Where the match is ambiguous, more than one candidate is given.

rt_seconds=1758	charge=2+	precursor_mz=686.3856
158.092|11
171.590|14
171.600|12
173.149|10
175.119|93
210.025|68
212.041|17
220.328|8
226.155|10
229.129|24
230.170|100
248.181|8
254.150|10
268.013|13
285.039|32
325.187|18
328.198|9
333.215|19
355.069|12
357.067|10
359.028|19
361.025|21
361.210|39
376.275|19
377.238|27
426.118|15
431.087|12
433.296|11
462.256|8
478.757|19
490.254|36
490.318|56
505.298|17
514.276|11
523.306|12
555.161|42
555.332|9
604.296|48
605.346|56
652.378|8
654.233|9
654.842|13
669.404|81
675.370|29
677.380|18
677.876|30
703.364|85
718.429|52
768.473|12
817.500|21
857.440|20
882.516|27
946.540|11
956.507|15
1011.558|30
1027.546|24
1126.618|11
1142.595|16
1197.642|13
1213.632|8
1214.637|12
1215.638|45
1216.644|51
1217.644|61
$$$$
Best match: (tmt)-MENVPGVAVAR (firm, 99%)
PTMs: a TMT 6/10/11-plex tag on the N-terminus; Formula: C56[13C]4H103N16[15N]O17S; Explained intensity: 49%; Neutral mass: 1370.757 Da; Residues the ladder does not order: P5-G6
Identified fragments: {"175.119": "y(1)", "669.404": "y(7)", "768.473": "y(8)", "882.516": "y(9)", "1011.558": "y(10)", "361.210": "b(1)", "490.254": "b(2)", "604.296": "b(3)", "703.364": "b(4)", "857.440": "b(6)", "956.507": "b(7)", "1027.546": "b(8)", "1126.618": "b(9)", "1197.642": "b(10)", "158.092": "y(1)-NH3", "229.129": "y(2)-NH3", "328.198": "y(3)-NH3", "652.378": "y(7)-NH3", "333.215": "a(1)", "462.256": "a(2)", "675.370": "a(4)", "677.380": "p-H2O++", "677.876": "p-NH3++", "254.150": "VPG internal", "325.187": "PGVA internal", "230.170": "intact tag"}

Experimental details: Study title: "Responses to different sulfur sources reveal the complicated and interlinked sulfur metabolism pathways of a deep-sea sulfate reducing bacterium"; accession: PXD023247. organism=Oceanidesulfovibrio marinus. Conditions of this sample: run type: fraction series; strain: CS1; material: cells. Peptides were produced with trypsin as the protease. Instrument: Q Exactive Plus, HCD.